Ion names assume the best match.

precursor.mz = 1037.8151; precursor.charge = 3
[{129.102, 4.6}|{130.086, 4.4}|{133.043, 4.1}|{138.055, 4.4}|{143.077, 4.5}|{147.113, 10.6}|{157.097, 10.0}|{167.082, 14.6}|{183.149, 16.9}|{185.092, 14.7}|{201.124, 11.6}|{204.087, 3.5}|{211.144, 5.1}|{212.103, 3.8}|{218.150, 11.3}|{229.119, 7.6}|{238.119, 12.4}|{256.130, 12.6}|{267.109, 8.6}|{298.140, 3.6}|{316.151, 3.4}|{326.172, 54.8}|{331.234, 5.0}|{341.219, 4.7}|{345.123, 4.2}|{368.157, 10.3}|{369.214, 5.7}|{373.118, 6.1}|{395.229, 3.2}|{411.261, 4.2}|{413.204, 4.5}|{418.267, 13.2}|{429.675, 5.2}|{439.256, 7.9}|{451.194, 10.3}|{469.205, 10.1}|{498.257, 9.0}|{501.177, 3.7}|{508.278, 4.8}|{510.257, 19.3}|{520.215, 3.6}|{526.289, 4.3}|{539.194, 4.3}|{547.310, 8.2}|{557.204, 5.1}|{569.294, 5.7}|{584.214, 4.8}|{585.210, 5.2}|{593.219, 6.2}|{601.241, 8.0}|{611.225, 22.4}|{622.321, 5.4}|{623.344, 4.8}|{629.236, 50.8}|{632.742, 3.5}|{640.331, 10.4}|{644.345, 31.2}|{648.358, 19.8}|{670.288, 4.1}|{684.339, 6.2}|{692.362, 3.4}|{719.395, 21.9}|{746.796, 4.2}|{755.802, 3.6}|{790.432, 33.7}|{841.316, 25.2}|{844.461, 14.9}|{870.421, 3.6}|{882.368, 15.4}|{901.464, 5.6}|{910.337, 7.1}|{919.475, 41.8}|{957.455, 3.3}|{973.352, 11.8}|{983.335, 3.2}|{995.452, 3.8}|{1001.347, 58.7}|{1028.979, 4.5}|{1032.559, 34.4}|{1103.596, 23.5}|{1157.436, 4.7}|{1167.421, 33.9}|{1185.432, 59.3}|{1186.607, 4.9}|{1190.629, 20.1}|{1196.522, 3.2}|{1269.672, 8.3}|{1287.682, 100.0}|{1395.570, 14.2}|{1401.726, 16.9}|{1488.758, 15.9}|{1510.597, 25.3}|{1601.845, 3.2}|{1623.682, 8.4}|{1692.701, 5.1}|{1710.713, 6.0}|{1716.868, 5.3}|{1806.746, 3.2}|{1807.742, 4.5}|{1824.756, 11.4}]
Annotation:
m/z 147.113: y1
m/z 218.150: y2
m/z 331.234: y3
m/z 418.267: y4
m/z 547.310: y5
m/z 648.358: y6
m/z 719.395: y7
m/z 790.432: y8
m/z 919.475: y9
m/z 1032.559: y10
m/z 1103.596: y11
m/z 1190.629: y12
m/z 1287.682: y13
m/z 644.345: y13++
m/z 1401.726: y14
m/z 1488.758: y15
m/z 1601.845: y16
m/z 1716.868: y17
m/z 267.109: b2
m/z 368.157: b3
m/z 469.205: b4
m/z 629.236: b5
m/z 841.316: b7
m/z 1001.347: b8
m/z 501.177: b8++
m/z 1185.432: b10
m/z 593.219: b10++
m/z 1395.570: b12
m/z 1510.597: b13
m/z 755.802: b13++
m/z 1623.682: b14
m/z 1710.713: b15
m/z 1824.756: b16
m/z 129.102: y1-H2O
m/z 130.086: y1-NH3
m/z 201.124: y2-NH3
m/z 901.464: y9-H2O
m/z 1269.672: y13-H2O
m/z 692.362: y14-H2O++
m/z 451.194: b4-H2O
m/z 611.225: b5-H2O
m/z 983.335: b8-H2O
m/z 1167.421: b10-H2O
m/z 584.214: b10-H2O++
m/z 632.742: b11-H2O++
m/z 746.796: b13-H2O++
m/z 1692.701: b15-H2O
m/z 1806.746: b16-H2O
m/z 1807.742: b16-NH3
m/z 601.241: a5
m/z 973.352: a8
m/z 1157.436: a10
m/z 157.097: internal PS-CO
m/z 167.082: internal PS-H2O
m/z 183.149: internal PI-CO
m/z 185.092: internal PS
m/z 211.144: internal PI
m/z 212.103: internal NP
m/z 229.119: internal ID
m/z 238.119: internal PSA-H2O
m/z 256.130: internal PSA
m/z 298.140: internal DLS-H2O
m/z 316.151: internal DLS
m/z 326.172: internal PID
m/z 345.123: internal C[Carbamidomethyl]PS
m/z 369.214: internal PSAL
m/z 373.118: internal C[Carbamidomethyl]PD
m/z 395.229: internal PSPI
m/z 413.204: internal SPID
m/z 439.256: internal PIDL
m/z 498.257: internal PSALE
m/z 510.257: internal PSPID
m/z 526.289: internal PIDLS
m/z 557.204: internal PDC[Carbamidomethyl]PS
m/z 569.294: internal PSALEA
m/z 623.344: internal PSPIDL
m/z 640.331: internal PIDLSN
m/z 133.043: immonium C(cam)
Peptide call: [Formyl]-THTTC[Carbamidomethyl]PDC[Carbamidomethyl]PSPIDLSNPSALEAATESLAK
How sure: 0.60
Runners-up: T[Formyl]HTTC[Carbamidomethyl]PDC[Carbamidomethyl]PSPIDLSNPSALEAATESLAK 0.25
Taxon: Mus musculus

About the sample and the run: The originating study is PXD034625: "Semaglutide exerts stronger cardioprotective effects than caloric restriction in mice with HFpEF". The sample was obtained from Mus musculus. Sample details: material: blood plasma. Proteolysis was carried out with trypsin. The fragments were produced by HCD.